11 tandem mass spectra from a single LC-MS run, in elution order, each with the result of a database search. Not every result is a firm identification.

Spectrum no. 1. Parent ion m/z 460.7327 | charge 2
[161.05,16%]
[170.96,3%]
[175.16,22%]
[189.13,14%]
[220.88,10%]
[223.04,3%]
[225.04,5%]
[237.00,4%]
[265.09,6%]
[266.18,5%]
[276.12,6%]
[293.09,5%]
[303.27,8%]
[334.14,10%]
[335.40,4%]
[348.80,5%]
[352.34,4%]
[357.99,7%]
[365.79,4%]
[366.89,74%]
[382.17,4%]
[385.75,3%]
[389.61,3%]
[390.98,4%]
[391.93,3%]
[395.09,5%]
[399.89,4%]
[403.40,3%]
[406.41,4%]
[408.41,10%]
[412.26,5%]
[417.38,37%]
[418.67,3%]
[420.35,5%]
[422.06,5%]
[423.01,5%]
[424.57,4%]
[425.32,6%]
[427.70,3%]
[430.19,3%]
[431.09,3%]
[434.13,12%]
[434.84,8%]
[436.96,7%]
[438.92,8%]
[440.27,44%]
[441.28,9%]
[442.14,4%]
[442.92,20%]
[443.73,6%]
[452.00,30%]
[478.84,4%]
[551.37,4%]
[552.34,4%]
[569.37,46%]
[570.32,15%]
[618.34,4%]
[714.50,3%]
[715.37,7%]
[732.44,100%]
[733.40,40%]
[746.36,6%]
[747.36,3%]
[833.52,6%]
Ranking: {"STYEHKR": "near certain"}
PTMs: none
Calculated monoisotopic mass: 919.4512 Da
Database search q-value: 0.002
Neutral mass: 919.451 Da
Residues whose order the peaks leave open: none
Fragment ions: [(161.05, "a2"), (175.16, "y1"), (189.13, "b2"), (303.27, "y2"), (334.14, "b3-H2O"), (352.34, "b3"), (366.89, "y5++"), (408.41, "y6-H2O++"), (417.38, "y6++"), (440.27, "y3"), (441.28, "y3 M+1"), (452.00, "prec-H2O++"), (551.37, "y4-H2O"), (569.37, "y4"), (570.32, "y4 M+1"), (618.34, "b5"), (714.50, "y5-H2O"), (715.37, "y5-NH3"), (732.44, "y5"), (733.40, "y5 M+1"), (746.36, "b6"), (747.36, "b6 M+1"), (833.52, "y6")]

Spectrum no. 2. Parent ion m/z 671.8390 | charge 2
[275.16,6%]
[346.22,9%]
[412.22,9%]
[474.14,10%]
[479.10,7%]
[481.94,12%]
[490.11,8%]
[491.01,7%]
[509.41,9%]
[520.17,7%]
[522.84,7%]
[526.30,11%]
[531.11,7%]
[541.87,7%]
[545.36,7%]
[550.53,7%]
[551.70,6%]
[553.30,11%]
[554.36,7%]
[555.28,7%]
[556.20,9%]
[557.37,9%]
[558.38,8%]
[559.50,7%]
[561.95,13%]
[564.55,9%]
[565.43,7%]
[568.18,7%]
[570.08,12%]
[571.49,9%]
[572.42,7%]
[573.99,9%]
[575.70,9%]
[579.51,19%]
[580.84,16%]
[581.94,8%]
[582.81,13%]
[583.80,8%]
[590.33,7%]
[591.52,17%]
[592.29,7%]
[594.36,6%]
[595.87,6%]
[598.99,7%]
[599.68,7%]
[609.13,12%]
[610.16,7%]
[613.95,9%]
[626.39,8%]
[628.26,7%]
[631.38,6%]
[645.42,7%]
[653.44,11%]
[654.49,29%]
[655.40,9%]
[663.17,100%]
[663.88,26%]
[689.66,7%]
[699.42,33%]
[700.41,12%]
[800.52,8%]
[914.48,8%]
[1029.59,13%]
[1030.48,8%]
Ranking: {"QGKDNTPQQAQK": "near certain"}
PTMs: none
Calculated monoisotopic mass: 1341.6637 Da
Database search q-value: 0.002
Neutral mass: 1341.663 Da
Residues whose order the peaks leave open: Q1-G2, P7-Q8, Q11-K12
Fragment ions: [(275.16, "y2"), (346.22, "y3"), (412.22, "b4-NH3"), (474.14, "y4"), (526.30, "b5-NH3"), (579.51, "y10++"), (626.39, "b6-H2O"), (663.17, "prec-H2O++"), (699.42, "y6"), (700.41, "y6 M+1"), (800.52, "y7"), (914.48, "y8"), (1029.59, "y9"), (1030.48, "y9 M+1")]

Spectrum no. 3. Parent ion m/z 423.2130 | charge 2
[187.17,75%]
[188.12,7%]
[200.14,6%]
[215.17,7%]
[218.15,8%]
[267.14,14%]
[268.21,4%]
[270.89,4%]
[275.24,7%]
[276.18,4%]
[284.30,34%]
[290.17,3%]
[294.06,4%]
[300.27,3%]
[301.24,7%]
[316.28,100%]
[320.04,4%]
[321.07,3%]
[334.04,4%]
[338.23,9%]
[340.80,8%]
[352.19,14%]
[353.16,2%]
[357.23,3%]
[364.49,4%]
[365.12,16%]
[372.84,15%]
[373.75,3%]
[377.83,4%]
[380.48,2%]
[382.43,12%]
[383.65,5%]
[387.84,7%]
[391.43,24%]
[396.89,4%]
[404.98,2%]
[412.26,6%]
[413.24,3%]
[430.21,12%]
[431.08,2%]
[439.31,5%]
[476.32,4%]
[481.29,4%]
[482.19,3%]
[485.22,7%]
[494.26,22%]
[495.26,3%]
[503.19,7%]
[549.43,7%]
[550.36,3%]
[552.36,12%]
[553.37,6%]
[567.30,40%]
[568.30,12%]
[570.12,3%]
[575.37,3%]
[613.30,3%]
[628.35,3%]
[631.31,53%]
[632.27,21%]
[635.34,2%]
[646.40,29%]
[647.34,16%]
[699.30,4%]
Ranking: {"TLHEAM[Oxidation]K": "near certain"}
PTMs: oxidation on M6
Calculated monoisotopic mass: 844.4113 Da
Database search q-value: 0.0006
Neutral mass: 844.411 Da
Residues whose order the peaks leave open: none
Fragment ions: [(187.17, "a2"), (215.17, "b2"), (316.28, "y5++"), (352.19, "b3"), (353.16, "b3 M+1"), (365.12, "y3"), (372.84, "y6++"), (476.32, "y4-H2O"), (481.29, "b4"), (494.26, "y4"), (495.26, "y4 M+1"), (552.36, "b5"), (553.37, "b5 M+1"), (613.30, "y5-H2O"), (631.31, "y5"), (632.27, "y5 M+1"), (699.30, "b6")]

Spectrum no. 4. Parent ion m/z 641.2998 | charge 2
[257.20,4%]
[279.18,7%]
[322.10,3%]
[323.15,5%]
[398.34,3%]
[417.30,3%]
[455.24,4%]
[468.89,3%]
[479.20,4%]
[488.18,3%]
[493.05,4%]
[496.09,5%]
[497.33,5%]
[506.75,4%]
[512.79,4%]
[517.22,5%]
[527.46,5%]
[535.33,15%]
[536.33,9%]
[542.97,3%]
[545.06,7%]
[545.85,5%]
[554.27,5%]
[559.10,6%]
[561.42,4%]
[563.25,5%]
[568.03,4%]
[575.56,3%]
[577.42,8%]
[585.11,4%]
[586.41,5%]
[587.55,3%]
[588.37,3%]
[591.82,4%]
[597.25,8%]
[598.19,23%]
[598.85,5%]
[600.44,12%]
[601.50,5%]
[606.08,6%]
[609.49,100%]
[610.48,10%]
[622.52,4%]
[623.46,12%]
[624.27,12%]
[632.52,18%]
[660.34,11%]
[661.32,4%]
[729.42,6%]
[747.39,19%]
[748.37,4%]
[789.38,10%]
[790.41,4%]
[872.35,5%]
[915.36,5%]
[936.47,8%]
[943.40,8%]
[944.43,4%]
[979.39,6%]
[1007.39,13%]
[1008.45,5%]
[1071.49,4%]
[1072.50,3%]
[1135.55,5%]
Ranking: {"RMEAGDEM[Oxidation]AKK": "near certain"}
PTMs: oxidation on M8
Calculated monoisotopic mass: 1280.5853 Da
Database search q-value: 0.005
Neutral mass: 1280.585 Da
Residues whose order the peaks leave open: R1-E3, G5-D6
Fragment ions: [(257.20, "y2-H2O"), (417.30, "b3"), (488.18, "b4"), (632.52, "prec-H2O++"), (660.34, "b6"), (661.32, "b6 M+1"), (789.38, "b7"), (790.41, "b7 M+1"), (936.47, "b8"), (1007.39, "b9"), (1008.45, "b9 M+1"), (1135.55, "b10")]

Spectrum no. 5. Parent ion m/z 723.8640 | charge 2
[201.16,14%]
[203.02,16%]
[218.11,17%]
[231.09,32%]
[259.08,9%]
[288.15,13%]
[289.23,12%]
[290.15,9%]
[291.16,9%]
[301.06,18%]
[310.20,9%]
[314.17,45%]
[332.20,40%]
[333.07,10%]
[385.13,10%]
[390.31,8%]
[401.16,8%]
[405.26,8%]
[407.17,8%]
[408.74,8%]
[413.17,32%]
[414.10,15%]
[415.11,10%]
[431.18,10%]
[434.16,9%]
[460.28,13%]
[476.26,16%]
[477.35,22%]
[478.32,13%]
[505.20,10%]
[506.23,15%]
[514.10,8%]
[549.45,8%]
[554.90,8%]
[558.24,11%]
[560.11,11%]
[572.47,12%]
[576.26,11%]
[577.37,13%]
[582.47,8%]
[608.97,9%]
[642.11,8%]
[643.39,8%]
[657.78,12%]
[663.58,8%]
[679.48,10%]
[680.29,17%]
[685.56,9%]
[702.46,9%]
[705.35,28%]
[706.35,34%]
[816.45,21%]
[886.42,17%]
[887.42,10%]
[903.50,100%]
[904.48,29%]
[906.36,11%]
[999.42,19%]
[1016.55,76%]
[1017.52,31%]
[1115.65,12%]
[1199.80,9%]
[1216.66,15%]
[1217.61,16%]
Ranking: {"TETVISNNQQNAK": "near certain"}
PTMs: none
Calculated monoisotopic mass: 1445.7110 Da
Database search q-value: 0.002
Neutral mass: 1445.713 Da
Residues whose order the peaks leave open: T1-E2, N8-Q9, Q10-N11, A12-K13
Fragment ions: [(201.16, "y2-NH3"), (218.11, "y2"), (231.09, "b2"), (314.17, "b3-H2O or y3-H2O"), (332.20, "y3 or b3"), (408.74, "y7++"), (413.17, "b4-H2O"), (431.18, "b4"), (460.28, "y4"), (608.97, "y11++"), (702.46, "y6"), (816.45, "y7"), (886.42, "y8-NH3"), (887.42, "y8-NH3 M+1"), (903.50, "y8"), (904.48, "y8 M+1"), (1016.55, "y9"), (1017.52, "y9 M+1"), (1115.65, "y10"), (1216.66, "y11")]

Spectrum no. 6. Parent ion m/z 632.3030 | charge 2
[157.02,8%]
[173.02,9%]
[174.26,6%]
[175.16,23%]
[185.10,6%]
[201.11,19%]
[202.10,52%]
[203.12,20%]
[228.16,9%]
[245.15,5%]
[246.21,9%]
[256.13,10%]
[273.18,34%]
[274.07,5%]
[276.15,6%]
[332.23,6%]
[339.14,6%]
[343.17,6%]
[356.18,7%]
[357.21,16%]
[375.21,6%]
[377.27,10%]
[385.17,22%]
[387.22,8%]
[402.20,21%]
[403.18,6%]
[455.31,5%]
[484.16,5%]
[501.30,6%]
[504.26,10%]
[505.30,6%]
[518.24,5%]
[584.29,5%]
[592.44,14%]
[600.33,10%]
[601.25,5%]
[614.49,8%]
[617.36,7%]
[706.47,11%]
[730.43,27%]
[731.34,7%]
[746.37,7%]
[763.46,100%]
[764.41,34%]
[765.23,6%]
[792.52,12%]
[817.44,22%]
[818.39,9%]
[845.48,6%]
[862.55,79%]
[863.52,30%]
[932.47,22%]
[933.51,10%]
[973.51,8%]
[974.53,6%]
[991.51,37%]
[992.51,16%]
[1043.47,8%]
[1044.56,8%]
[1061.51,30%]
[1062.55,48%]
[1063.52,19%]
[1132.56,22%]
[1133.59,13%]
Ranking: {"SNAEVGNSQMVK": "near certain"}
PTMs: none
Calculated monoisotopic mass: 1262.5925 Da
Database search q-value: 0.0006
Neutral mass: 1262.591 Da
Residues whose order the peaks leave open: S1-N2, V11-K12
Fragment ions: [(185.10, "b2-NH3"), (202.10, "b2"), (228.16, "y2-H2O"), (245.15, "a3"), (246.21, "y2"), (256.13, "b3-NH3"), (273.18, "b3"), (377.27, "y3"), (385.17, "b4-NH3"), (402.20, "b4"), (403.18, "b4 M+1"), (484.16, "b5-NH3"), (501.30, "b5"), (505.30, "y4"), (592.44, "y5"), (706.47, "y6"), (746.37, "y7-NH3"), (763.46, "y7"), (764.41, "y7 M+1"), (845.48, "y8-NH3"), (862.55, "y8"), (863.52, "y8 M+1"), (973.51, "y9-H2O"), (991.51, "y9"), (992.51, "y9 M+1"), (1062.55, "y10"), (1063.52, "y10 M+1")]

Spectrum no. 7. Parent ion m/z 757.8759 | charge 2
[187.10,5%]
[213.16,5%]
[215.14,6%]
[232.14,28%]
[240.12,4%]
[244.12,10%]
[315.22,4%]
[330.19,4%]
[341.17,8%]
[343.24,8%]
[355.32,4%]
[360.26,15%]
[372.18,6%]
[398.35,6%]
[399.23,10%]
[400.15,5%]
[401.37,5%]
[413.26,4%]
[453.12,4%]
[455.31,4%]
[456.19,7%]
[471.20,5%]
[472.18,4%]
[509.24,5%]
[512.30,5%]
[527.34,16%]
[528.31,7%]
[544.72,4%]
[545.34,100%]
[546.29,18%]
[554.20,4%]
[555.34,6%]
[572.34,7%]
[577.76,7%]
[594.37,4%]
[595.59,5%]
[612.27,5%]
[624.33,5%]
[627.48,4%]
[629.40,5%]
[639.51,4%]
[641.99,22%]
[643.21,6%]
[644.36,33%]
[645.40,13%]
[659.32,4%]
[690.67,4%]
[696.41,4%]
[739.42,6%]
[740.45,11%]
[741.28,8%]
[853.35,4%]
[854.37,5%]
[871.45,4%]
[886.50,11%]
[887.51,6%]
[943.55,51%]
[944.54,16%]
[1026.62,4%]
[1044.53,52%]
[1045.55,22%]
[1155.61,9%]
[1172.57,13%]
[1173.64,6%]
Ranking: {"VDQQTGEIVPTDGR": "near certain"}
PTMs: none
Calculated monoisotopic mass: 1513.7372 Da
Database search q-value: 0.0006
Neutral mass: 1513.737 Da
Residues whose order the peaks leave open: V1-Q3, E7-I8, P10-D12, G13-R14
Fragment ions: [(187.10, "a2"), (232.14, "y2"), (315.22, "a3"), (330.19, "y3-NH3"), (343.24, "b3"), (471.20, "b4"), (527.34, "y5-H2O"), (545.34, "y5"), (546.29, "y5 M+1"), (554.20, "b5-H2O"), (555.34, "b5-NH3"), (572.34, "b5"), (612.27, "b6-NH3"), (629.40, "b6"), (641.99, "y12-H2O++"), (644.36, "y6"), (645.40, "y6 M+1"), (739.42, "y7-H2O"), (740.45, "y7-NH3 or b7-H2O"), (853.35, "b8-H2O"), (854.37, "b8-NH3"), (871.45, "b8"), (886.50, "y8"), (887.51, "y8 M+1"), (943.55, "y9"), (944.54, "y9 M+1"), (1026.62, "y10-H2O"), (1044.53, "y10"), (1045.55, "y10 M+1"), (1155.61, "y11-NH3"), (1172.57, "y11"), (1173.64, "y11 M+1")]

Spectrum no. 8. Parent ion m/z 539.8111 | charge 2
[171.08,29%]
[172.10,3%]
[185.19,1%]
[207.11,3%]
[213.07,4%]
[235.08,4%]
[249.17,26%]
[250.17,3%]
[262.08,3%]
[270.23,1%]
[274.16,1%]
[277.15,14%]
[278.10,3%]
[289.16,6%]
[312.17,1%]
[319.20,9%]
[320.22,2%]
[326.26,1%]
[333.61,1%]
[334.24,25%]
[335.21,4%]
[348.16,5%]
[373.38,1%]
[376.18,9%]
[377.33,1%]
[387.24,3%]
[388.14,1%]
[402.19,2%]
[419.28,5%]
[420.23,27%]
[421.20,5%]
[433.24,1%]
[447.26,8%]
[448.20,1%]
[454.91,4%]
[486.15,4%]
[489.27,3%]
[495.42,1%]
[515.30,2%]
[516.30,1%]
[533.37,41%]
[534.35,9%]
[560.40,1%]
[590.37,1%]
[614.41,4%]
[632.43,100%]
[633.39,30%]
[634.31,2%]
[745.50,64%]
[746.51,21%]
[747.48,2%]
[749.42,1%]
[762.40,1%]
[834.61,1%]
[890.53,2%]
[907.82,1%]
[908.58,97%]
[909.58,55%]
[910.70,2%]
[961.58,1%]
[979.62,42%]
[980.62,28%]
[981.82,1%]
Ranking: {"VAYIVLTGDK": "near certain"}
PTMs: none
Calculated monoisotopic mass: 1077.6070 Da
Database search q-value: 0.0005
Neutral mass: 1077.608 Da
Residues whose order the peaks leave open: D9-K10
Fragment ions: [(171.08, "b2"), (262.08, "y2"), (319.20, "y3"), (334.24, "b3"), (419.28, "a4"), (420.23, "y4"), (421.20, "y4 M+1"), (447.26, "b4"), (448.20, "b4 M+1"), (454.91, "y8++"), (515.30, "y5-H2O"), (533.37, "y5"), (534.35, "y5 M+1"), (614.41, "y6-H2O"), (632.43, "y6"), (633.39, "y6 M+1"), (745.50, "y7"), (746.51, "y7 M+1"), (908.58, "y8"), (909.58, "y8 M+1"), (979.62, "y9"), (980.62, "y9 M+1")]

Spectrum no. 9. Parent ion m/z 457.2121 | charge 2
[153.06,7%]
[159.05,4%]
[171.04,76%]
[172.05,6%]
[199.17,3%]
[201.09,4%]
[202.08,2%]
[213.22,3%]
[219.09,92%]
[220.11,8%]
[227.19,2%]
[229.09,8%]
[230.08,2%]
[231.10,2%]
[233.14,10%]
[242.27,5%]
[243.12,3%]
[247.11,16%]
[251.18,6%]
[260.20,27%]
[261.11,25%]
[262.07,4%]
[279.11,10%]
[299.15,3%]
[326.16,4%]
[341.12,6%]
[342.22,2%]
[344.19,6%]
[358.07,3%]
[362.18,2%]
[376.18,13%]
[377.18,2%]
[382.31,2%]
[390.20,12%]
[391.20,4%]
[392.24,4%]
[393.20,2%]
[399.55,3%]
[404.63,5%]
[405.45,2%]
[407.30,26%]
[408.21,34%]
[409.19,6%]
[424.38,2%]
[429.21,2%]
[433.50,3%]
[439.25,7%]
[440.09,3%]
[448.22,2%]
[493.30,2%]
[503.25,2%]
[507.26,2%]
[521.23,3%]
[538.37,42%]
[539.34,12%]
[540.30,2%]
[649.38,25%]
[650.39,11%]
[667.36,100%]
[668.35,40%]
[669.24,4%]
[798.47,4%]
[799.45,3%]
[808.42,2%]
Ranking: {"DMEMFLK": "near certain"}
PTMs: none
Calculated monoisotopic mass: 912.4085 Da
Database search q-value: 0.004
Neutral mass: 912.410 Da
Residues whose order the peaks leave open: L6-K7
Fragment ions: [(219.09, "a2"), (229.09, "b2-H2O"), (242.27, "y2-H2O"), (247.11, "b2"), (260.20, "y2"), (358.07, "b3-H2O"), (376.18, "b3"), (377.18, "b3 M+1"), (390.20, "y3-NH3"), (391.20, "y3-NH3 M+1"), (407.30, "y3"), (507.26, "b4"), (538.37, "y4"), (539.34, "y4 M+1"), (649.38, "y5-H2O"), (667.36, "y5"), (668.35, "y5 M+1"), (798.47, "y6")]

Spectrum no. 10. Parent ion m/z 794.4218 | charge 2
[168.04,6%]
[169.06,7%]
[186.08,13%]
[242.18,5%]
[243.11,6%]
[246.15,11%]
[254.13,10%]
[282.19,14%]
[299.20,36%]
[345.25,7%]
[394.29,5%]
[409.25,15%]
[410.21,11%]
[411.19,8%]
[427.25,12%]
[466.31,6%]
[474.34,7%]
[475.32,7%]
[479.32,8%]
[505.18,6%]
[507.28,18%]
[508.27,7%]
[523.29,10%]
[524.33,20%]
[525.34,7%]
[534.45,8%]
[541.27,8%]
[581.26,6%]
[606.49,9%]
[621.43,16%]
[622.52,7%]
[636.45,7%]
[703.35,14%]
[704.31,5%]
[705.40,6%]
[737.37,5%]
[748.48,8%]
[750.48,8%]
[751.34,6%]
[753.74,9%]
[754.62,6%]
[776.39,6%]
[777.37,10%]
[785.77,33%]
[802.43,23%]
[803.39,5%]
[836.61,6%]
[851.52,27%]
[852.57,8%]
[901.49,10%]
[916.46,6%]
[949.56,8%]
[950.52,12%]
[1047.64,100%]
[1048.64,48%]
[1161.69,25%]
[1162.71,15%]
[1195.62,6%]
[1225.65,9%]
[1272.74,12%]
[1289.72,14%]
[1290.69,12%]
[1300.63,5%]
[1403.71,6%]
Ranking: {"QGIQNPVTEFEVVK": "near certain"}
PTMs: none
Calculated monoisotopic mass: 1586.8304 Da
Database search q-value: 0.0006
Neutral mass: 1586.829 Da
Residues whose order the peaks leave open: Q1-G2, V13-K14
Fragment ions: [(168.04, "b2-H2O"), (169.06, "b2-NH3"), (186.08, "b2"), (246.15, "y2"), (282.19, "b3-NH3"), (299.20, "b3"), (345.25, "y3"), (409.25, "b4-H2O"), (427.25, "b4"), (474.34, "y4"), (523.29, "b5-H2O"), (524.33, "b5-NH3"), (525.34, "b5-NH3 M+1"), (541.27, "b5"), (581.26, "y10++"), (621.43, "y5"), (622.52, "y5 M+1"), (636.45, "y11-H2O++"), (737.37, "b7"), (750.48, "y6"), (785.77, "prec-H2O++"), (851.52, "y7"), (852.57, "y7 M+1"), (949.56, "b9-H2O"), (950.52, "y8"), (1047.64, "y9"), (1048.64, "y9 M+1"), (1161.69, "y10"), (1162.71, "y10 M+1"), (1225.65, "b11-H2O"), (1272.74, "y11-NH3"), (1289.72, "y11"), (1290.69, "y11 M+1")]

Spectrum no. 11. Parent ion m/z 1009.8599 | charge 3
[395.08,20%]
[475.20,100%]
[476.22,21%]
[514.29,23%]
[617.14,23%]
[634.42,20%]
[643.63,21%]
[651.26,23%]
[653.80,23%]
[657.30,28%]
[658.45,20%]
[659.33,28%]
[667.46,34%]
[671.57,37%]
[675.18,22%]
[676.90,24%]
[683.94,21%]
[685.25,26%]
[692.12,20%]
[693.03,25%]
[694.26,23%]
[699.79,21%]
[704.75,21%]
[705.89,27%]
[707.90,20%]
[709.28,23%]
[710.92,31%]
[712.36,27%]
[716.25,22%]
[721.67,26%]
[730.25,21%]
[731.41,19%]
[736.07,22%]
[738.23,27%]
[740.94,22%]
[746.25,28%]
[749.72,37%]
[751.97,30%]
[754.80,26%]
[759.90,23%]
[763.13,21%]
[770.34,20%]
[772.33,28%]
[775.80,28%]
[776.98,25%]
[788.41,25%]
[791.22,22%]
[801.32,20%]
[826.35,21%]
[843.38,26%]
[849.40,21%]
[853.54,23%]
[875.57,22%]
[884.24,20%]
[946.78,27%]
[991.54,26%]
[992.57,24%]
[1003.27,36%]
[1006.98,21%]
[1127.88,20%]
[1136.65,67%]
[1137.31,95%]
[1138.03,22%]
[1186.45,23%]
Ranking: {"[Gln->pyro-Glu]-QAPDFDVPAVLGNGEIVDSFKLSEAIKGK": "toss-up"}
Neutral mass: 3026.558 Da
Fragment ions: [(395.08, "b4"), (657.30, "b6"), (853.54, "b17++ or b8"), (946.78, "y18++"), (1003.27, "y19++"), (1136.65, "b11 or y22++"), (1186.45, "y23++")]

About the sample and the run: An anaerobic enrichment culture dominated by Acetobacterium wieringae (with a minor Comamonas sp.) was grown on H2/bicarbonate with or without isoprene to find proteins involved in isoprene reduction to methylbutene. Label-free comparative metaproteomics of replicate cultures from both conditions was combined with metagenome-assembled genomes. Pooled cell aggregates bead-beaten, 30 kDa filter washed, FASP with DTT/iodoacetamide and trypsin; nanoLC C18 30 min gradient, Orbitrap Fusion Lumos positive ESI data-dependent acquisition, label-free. Sample conditions: organism: enrichment culture (Acetobacterium wieringae and Comamonas sp.); material: cells; medium: H2/bicarbonate minimal medium; treatment: isoprene; time: 10 days. The digesting enzyme was trypsin. Fragmentation by HCD; spectra measured on Orbitrap Fusion Lumos. The fragment scans are low resolution (about ±0.5 m/z).